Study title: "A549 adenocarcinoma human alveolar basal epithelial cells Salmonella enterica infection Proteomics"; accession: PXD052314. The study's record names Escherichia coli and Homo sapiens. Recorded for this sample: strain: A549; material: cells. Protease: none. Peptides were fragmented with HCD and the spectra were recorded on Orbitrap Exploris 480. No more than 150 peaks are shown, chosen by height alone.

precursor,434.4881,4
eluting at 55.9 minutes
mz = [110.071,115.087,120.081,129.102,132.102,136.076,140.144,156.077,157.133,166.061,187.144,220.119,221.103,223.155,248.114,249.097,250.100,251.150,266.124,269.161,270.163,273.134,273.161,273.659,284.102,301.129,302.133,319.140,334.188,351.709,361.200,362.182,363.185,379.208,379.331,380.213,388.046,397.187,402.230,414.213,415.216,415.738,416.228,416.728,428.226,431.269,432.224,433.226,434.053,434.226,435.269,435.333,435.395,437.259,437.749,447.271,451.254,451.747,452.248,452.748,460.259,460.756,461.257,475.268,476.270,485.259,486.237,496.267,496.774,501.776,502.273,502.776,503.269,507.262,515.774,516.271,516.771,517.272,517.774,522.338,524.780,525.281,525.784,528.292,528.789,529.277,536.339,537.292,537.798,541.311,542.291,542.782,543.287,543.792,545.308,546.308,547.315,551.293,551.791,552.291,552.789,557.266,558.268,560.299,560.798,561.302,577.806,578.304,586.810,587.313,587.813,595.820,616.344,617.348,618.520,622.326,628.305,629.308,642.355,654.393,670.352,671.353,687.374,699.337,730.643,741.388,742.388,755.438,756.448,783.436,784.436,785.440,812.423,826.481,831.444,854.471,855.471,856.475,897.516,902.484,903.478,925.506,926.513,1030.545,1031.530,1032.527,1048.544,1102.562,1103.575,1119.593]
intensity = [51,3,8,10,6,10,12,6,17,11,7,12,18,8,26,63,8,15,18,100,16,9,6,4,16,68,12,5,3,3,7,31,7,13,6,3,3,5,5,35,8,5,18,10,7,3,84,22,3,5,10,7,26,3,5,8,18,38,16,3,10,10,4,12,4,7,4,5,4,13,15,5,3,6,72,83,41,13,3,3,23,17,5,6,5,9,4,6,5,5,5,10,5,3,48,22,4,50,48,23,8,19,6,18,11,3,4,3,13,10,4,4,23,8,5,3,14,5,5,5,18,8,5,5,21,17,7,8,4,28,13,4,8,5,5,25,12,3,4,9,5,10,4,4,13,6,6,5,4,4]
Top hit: QHLIAREAEAAIYHL (99%)
Modified residues: none
Theoretical neutral mass: 1733.9213 Da
Precursor error: +1.1 ppm
Matched intensity: 70%
Bond coverage: 11 of 14
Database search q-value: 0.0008
Measured neutral mass: 1733.923 Da
Order not shown by the fragments: Q1-H2, R6-A8
Fragment annotation: y2 269.161; y3 432.224; b9-17^2 516.271; b9-18^2 515.774; YH internal 301.129; b2-17 249.097; immonium H 110.071; b10-18^2 551.293; b10-18^2 M+1 551.791; y4 545.308; b9-17^2 M+1 516.771; b8-17^2 451.747; y3-18 414.213; b3-17 362.182; b2-18 248.114; b10-18^2 M+2 552.291; y5 616.344; b9^2 524.780; y4 M+1 546.308; y3 M+1 433.226; b7-17^2 416.228; b8-18^2 451.254; b2 266.124; y12-17^2 670.352; b10^2 560.299; b9^2 M+1 525.281; y2 M+1 270.163; b8-17^2 M+1 452.248; y2-18 251.150; y10^2 586.810; b9-17^2 M+2 517.272; b3 379.208; b9-17 1031.530; YH internal M+1 302.133; b4-17 475.268; b10^2 M+1 560.798; b8^2 460.259; b7-17^2 M+1 416.728; b8^2 M+1 460.756; immonium Y 136.076; y10^2 M+1 587.313; HLIA internal 435.269; YH-28 internal 273.134; b8-17 902.484; y5 M+1 617.348; y3-18 M+1 415.216; b10-18^2 M+3 552.789; b2-17 M+1 250.100; AREA internal 428.226; b3-17 M+1 363.185; b3-18 361.200; b9 1048.544; b9-17 M+1 1032.527; y1 132.102; y3 M+2 434.226; b7-18^2 415.738; b10-17 1102.562; b9^2 M+2 525.784; b7-17 831.444; b8^2 M+2 461.257; y10^2 M+2 587.813; y10-18^2 577.806; b11^2 595.820; y4 M+2 547.315; b10-17 M+1 1103.575; b10 1119.593; b9-18 1030.545; b4-17 M+1 476.270; y11^2 622.326; b3 M+1 380.213; b9-17^2 M+3 517.774; b10^2 M+2 561.302; b6-17^2 351.709; y10-18^2 M+1 578.304; b8-17^2 M+2 452.748